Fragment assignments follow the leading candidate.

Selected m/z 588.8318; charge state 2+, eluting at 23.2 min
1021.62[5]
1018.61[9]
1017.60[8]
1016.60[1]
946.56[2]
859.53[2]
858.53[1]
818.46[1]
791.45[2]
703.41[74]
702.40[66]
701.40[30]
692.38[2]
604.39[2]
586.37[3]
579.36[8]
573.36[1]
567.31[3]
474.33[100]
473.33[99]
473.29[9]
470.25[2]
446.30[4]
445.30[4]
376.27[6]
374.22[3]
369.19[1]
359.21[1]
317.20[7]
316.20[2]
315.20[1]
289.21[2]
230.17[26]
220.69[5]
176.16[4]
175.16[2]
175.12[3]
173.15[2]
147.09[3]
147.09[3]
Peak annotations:
| m/z | ion |
|---|---|
| 175.12 | y_1 |
| 818.46 | y_7 |
| 359.21 | b_1 |
| 692.38 | b_4 |
| 791.45 | b_5 |
| 369.19 | y_3-NH3 |
| 230.17 | whole tag |
Call: (tmt)-ELGYVPNR
Chance of being right: 0.90
Precursor error: -0.9 ppm | Share of listed intensity explained: 7% | Bonds covered: 4 of 7

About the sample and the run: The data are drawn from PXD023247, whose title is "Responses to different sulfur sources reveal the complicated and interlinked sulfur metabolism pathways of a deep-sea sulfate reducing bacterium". Organism(s): Oceanidesulfovibrio marinus. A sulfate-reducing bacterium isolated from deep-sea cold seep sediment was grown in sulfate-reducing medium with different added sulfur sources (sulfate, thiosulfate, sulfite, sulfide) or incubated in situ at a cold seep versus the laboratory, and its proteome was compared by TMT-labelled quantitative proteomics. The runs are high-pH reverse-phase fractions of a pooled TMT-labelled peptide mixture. Sample details: run type: fraction series; strain: CS1; material: cells. Digestion: trypsin. The peptide ions were fragmented by HCD; the mass spectrometer was Q Exactive Plus.